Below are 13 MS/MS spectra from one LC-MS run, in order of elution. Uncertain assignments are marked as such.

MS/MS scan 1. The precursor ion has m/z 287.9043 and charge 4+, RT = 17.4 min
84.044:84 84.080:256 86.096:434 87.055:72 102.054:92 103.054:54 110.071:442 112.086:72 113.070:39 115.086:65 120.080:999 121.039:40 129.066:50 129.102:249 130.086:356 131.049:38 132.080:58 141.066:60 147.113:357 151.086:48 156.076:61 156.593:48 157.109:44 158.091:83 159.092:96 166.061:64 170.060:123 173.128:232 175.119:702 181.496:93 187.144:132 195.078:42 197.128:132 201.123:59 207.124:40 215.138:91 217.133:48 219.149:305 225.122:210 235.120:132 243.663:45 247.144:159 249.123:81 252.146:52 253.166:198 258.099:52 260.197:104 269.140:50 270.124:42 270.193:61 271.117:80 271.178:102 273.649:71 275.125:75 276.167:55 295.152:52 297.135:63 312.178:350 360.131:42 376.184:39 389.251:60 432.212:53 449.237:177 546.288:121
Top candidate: VFEINPHHR
Certainty: 0.99
Labelled peaks:
120.080  Imm-F
175.119  y1
110.071  Imm-H
86.096  Imm-L/I
312.178  y2
219.149  a2
225.122  y3^2
449.237  y3
247.144  b2
235.120  internal-PH
546.288  y4
102.054  Imm-E
84.044  Imm-E-H2O
158.091  y1-NH3
275.125  internal-HH
112.086  Imm-R-NH3
87.055  Imm-N
273.649  y4^2
432.212  y3-NH3
295.152  y2-NH3
156.593  y2^2
157.109  y1-H2O
207.124  internal-PH-CO
376.184  b3

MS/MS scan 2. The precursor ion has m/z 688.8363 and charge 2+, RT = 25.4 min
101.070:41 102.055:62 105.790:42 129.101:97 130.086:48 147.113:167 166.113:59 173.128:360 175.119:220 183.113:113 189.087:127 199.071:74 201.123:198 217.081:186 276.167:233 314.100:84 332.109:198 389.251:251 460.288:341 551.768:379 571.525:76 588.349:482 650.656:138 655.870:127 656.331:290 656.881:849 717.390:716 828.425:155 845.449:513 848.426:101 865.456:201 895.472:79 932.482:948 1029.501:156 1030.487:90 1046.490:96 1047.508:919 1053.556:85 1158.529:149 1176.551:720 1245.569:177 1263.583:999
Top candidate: ISEDSQEQALTR
Certainty: 0.99
Labelled peaks:
1263.583  y11
932.482  y8
1047.508  y9
1176.551  y10
717.390  y6
845.449  y7
588.349  y5
173.128  a2
460.288  y4
389.251  y3
276.167  y2
175.119  y1
332.109  internal-SED
201.123  b2
217.081  internal-SE
1245.569  y11-H2O
1029.501  y9-H2O
828.425  y7-NH3
189.087  internal-SE-CO
183.113  b2-H2O
1030.487  y9-NH3
314.100  internal-SED-H2O
199.071  internal-SE-H2O
102.055  Imm-E
101.070  Imm-Q

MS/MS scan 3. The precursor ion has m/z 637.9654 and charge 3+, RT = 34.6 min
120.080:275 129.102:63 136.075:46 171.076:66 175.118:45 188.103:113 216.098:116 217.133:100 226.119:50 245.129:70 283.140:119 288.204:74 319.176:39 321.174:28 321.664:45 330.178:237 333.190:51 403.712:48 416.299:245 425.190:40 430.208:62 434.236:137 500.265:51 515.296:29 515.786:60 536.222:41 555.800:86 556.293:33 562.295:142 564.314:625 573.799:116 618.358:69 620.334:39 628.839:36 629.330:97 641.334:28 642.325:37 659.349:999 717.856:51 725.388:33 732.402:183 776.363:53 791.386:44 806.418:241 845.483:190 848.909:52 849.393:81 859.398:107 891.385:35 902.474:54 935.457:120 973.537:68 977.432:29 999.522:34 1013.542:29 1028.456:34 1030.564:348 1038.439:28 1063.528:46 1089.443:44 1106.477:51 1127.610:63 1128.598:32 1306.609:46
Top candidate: NTDFKDQQEFPQTSAR
Certainty: 0.99
Labelled peaks:
659.349  y6
120.080  Imm-F
806.418  y7
330.178  y6^2
562.295  y5
434.236  y4
935.457  y8
216.098  b2
188.103  a2
848.909  y14^2
717.856  y12^2
333.190  y3
1106.477  b9
226.119  internal-PQ
403.712  y7^2
1306.609  y11
1063.528  y9
175.118  y1
321.664  y6-NH3^2
1089.443  b9-NH3
791.386  y13^2
425.190  b7^2
642.325  y6-NH3
977.432  b8
321.174  y6-H2O^2
641.334  y6-H2O
Likely also present: FPGQLNSDLRK (2+), giving b2 245.129, y3 416.299, b4 430.208, y5 618.358, y6 732.402, y7 845.483, b8 859.398, y9 1030.564

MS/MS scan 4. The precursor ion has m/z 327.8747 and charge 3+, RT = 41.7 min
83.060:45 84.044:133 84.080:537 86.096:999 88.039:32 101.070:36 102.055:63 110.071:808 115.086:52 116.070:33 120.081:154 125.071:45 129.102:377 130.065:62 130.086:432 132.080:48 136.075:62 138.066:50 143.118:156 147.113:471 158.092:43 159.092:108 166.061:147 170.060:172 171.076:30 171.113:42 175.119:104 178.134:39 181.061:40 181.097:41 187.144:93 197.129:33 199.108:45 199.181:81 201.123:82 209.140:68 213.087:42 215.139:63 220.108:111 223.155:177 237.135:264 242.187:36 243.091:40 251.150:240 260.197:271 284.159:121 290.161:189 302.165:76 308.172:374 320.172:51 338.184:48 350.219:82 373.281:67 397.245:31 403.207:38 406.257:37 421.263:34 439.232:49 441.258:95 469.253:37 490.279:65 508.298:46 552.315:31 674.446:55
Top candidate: AVHLSTLLK
Certainty: 0.99
Labelled peaks:
86.096  Imm-L/I
110.071  Imm-H
84.080  Imm-K-NH3
147.113  y1
130.086  y1-NH3
129.102  y1-H2O
308.172  b3
260.197  y2
237.135  internal-VH
251.150  internal-HL
290.161  b3-H2O
223.155  internal-HL-CO
143.118  a2
187.144  y3^2
350.219  internal-VHL
201.123  internal-LS
209.140  internal-VH-CO
373.281  y3
490.279  b5-H2O
215.139  internal-TL
674.446  y6
320.172  internal-HLS-H2O
439.232  internal-HLST
338.184  internal-HLS
171.113  b2
406.257  y7^2
242.187  y2-H2O
197.129  internal-TL-H2O
397.245  y7-H2O^2

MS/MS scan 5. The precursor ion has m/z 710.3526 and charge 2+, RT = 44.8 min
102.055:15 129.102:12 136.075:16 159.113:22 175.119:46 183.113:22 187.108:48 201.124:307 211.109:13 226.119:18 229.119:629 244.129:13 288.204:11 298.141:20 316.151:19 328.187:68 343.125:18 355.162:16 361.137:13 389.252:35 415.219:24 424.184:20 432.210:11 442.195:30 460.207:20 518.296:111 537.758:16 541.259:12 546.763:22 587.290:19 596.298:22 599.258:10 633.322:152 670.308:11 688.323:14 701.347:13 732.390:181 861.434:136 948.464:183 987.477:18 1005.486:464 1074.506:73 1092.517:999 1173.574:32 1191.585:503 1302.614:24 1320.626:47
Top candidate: VEVSGSEVDETIR
Certainty: 0.99
Labelled peaks:
1092.517  y10
229.119  b2
1191.585  y11
1005.486  y9
201.124  a2
948.464  y8
732.390  y6
633.322  y5
861.434  y7
518.296  y4
1074.506  y10-H2O
328.187  b3
187.108  internal-VS
1320.626  y12
175.119  y1
389.252  y3
1173.574  y11-H2O
1302.614  y12-H2O
415.219  b4
546.763  y10^2
596.298  y11^2
159.113  internal-VS-CO
298.141  internal-EVS-H2O
316.151  internal-EVS
587.290  y11-H2O^2
987.477  y9-H2O
226.119  internal-VSG-H2O
537.758  y10-H2O^2
102.055  Imm-E
688.323  b7
701.347  precursor-H2O^2
361.137  internal-SGSE
244.129  internal-VSG
211.109  b2-H2O
541.259  b6-H2O
288.204  y2
670.308  b7-H2O

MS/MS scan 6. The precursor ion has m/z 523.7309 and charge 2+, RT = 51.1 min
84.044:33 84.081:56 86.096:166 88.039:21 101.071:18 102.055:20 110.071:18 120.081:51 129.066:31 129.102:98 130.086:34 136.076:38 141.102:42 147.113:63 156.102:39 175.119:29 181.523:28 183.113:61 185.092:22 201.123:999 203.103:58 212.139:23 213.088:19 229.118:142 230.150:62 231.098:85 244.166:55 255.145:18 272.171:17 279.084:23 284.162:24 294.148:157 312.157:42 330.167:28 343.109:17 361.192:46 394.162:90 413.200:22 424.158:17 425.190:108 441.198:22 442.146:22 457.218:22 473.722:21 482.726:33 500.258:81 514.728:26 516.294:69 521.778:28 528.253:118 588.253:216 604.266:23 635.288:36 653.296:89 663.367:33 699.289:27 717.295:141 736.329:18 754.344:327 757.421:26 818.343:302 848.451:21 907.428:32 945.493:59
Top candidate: DLTEYMM(ox)K
Certainty: 0.95
Labelled peaks:
201.123  a2
754.344  y6-CH4SO
818.343  y6
588.253  y4
86.096  Imm-L/I
294.148  y2
229.118  b2
717.295  y5
425.190  y3
129.102  y1-H2O
394.162  internal-TEY
653.296  y5-CH4SO
231.098  internal-TE
147.113  y1
230.150  y2-CH4SO
203.103  internal-TE-CO
84.081  Imm-K-NH3
361.192  y3-CH4SO
312.157  b3-H2O
136.076  Imm-Y
130.086  y1-NH3
84.044  Imm-E-H2O
330.167  b3
699.289  y5-H2O
514.728  precursor-H2O^2
604.266  b5-H2O
279.084  internal-MM(ox)
442.146  internal-YMM(ox)
441.198  b4-H2O
88.039  a1
102.055  Imm-E
213.088  internal-TE-H2O
Likely also present: RGEGGAPPGQFPFPR (3+), giving y1 175.119, y2 272.171, b5 457.218, y4 516.294, b6 528.253, y8 945.493

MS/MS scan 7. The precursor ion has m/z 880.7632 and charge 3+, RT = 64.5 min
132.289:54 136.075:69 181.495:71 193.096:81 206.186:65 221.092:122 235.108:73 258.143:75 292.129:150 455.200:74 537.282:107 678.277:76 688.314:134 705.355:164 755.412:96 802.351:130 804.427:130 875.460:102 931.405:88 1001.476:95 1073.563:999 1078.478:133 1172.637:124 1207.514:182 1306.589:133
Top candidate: TSSSTSASSTSDANALVPTAVGSEAVSR
Certainty: 0.60
Labelled peaks:
1073.563  y11
705.355  y7
804.427  y8
1172.637  y12
537.282  y11^2
875.460  y9
258.143  internal-AVS

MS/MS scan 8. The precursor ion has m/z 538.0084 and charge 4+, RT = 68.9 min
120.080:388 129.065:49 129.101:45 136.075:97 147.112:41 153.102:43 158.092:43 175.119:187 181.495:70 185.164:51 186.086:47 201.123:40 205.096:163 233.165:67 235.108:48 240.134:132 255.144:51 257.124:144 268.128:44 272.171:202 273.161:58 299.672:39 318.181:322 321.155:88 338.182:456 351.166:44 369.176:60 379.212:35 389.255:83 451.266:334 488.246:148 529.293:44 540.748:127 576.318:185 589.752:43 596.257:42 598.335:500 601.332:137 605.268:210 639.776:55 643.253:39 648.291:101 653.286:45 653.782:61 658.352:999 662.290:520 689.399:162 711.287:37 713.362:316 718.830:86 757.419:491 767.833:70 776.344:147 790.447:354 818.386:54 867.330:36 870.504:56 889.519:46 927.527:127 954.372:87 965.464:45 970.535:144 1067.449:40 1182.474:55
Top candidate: AGQLSSHHFDENLDFIYR
Certainty: 0.99
Labelled peaks:
662.290  b12^2
598.335  y4
338.182  y2
120.080  Imm-F
451.266  y3
713.362  y5
605.268  b11^2
175.119  y1
776.344  b14^2
257.124  b3
540.748  b10^2
136.075  Imm-Y
321.155  y2-NH3
718.830  b13^2
767.833  b14-NH3^2
653.782  b12-NH3^2
818.386  b8
129.065  b2
186.086  internal-GQ
653.286  b12-H2O^2
965.464  b9
158.092  y1-NH3
596.257  b11-H2O^2
201.123  internal-LS
299.672  y4^2
Likely also present: FGLVGLSEPR (2+), giving b2 205.096, y2 272.171, b3 318.181, y4 488.246, y5 601.332, y6 658.352, y7 757.419, y8 870.504, y9 927.527

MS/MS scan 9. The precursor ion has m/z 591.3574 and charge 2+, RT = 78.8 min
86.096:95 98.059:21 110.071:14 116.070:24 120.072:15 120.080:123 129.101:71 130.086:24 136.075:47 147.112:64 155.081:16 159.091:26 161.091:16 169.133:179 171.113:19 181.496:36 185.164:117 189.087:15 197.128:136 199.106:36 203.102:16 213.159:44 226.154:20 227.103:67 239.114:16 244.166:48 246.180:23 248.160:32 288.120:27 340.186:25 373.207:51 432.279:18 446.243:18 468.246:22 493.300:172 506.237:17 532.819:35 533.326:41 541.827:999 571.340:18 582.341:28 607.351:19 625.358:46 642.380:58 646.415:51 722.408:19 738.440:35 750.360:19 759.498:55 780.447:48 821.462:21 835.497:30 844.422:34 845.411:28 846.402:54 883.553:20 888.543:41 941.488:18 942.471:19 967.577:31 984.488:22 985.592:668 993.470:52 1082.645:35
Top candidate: VPPELLTALTK
Certainty: 0.90
Labelled peaks:
541.827  y10^2
985.592  y9
169.133  a2
493.300  y9^2
197.128  b2
86.096  Imm-L/I
129.101  y1-H2O
227.103  internal-PE
147.112  y1
759.498  y7
646.415  y6
625.358  internal-PELLTA
888.543  y8
533.326  y5
199.106  internal-PE-CO
1082.645  y10
532.819  y10-H2O^2
248.160  y2
967.577  y9-H2O
340.186  internal-PEL
130.086  y1-NH3
821.462  b8
432.279  y4

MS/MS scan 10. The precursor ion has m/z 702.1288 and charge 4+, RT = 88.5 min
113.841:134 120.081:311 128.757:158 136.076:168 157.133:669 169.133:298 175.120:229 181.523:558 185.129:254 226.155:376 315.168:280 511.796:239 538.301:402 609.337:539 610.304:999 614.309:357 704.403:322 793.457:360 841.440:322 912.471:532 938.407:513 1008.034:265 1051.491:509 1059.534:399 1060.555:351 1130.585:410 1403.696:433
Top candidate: ALPKPNTAPVVTNVC(cam)LAFANIC(cam)IGHK
Certainty: 0.90
Labelled peaks:
157.133  a2
609.337  internal-PKPNTA
912.471  y8
1403.696  y12
1130.585  y10
538.301  internal-PKPNT
1059.534  y9
226.155  internal-PK
793.457  b8
614.309  y5
704.403  b7-H2O
841.440  y7
120.081  Imm-F
315.168  internal-VTN
185.129  b2

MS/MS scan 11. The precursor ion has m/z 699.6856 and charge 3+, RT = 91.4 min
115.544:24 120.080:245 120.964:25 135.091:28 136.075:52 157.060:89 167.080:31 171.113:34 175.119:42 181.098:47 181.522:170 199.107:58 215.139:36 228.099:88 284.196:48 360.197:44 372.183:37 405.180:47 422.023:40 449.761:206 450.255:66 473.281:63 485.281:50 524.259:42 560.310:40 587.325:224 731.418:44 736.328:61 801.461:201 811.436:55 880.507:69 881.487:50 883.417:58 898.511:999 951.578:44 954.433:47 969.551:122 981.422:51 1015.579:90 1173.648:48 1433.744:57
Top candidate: SSAPSFSPYGFAPTINLNAR
Certainty: 0.99
Labelled peaks:
898.511  y8
120.080  Imm-F
587.325  y5
449.761  y8^2
801.461  y7
969.551  y9
157.060  b2-H2O
228.099  b3-H2O
880.507  y8-H2O
473.281  y4
199.107  internal-PT
1433.744  y13
136.075  Imm-Y
981.422  b10
881.487  y8-NH3
485.281  y9^2
1173.648  y11
405.180  internal-SPYG
181.098  internal-PT-H2O
360.197  y3
175.119  y1
215.139  internal-TI
171.113  internal-PT-CO

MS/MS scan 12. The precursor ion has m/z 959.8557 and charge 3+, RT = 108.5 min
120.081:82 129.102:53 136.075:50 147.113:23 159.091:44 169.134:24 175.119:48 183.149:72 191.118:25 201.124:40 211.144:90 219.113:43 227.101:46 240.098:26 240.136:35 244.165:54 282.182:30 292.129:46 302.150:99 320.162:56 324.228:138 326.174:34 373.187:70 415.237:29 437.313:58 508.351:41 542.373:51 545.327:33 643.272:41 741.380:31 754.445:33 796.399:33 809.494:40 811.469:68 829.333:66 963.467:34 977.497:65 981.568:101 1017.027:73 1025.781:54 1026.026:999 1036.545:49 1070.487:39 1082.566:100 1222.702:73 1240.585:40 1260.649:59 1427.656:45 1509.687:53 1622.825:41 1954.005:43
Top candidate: AFTAPILLPPEGFDADAAVGLGPDLGKPK
Certainty: 0.90
Labelled peaks:
1026.026  y21^2
324.228  internal-PIL
981.568  y10
1082.566  y22^2
302.150  b3-H2O
211.144  internal-PI
120.081  Imm-F
1222.702  y13
1017.027  y21-H2O^2
183.149  internal-PI-CO
373.187  b4-H2O
811.469  y8
977.497  y20^2
437.313  internal-PILL
320.162  b3
244.165  y2
129.102  y1-H2O
542.373  y5
227.101  internal-PE
1954.005  b20
219.113  b2
643.272  internal-PPEGFD
809.494  b8-H2O
754.445  y7
282.182  internal-API
191.118  a2
147.113  y1

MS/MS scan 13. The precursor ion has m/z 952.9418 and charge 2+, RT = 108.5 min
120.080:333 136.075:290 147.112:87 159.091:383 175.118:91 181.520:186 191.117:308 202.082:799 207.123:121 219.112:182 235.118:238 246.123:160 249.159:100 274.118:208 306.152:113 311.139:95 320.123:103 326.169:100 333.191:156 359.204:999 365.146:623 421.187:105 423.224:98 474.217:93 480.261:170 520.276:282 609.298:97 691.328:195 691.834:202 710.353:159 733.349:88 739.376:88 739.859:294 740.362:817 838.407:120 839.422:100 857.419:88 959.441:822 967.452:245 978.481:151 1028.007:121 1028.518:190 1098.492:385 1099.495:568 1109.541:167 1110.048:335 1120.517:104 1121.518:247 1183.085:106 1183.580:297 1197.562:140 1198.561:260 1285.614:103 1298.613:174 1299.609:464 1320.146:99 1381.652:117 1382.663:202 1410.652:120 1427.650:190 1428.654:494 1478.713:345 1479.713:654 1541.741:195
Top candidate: SNYLETVMEQTEFWK
Certainty: 0.99
Labelled peaks:
202.082  b2
365.146  b3
1098.492  y8
159.091  Imm-W
120.080  Imm-F
136.075  Imm-Y
967.452  y7
1427.650  y11
1298.613  y10
480.261  y3
710.353  y5
333.191  y2
1197.562  y9
838.407  y6
609.298  y4
147.112  y1
Likely also present: AFSWFYVLEPHPPPIDPETSADPSR (3+), giving y1 175.118, b2 219.112, y3 359.204, y7 733.349, y9 959.441, y13 1381.652, y14 1478.713

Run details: The sample derives from Toxoplasma gondii ME49. The sample: strain: ME49; extract: in-gel tryptic digest. enzyme=trypsin. Spectrometer: Orbitrap Eclipse.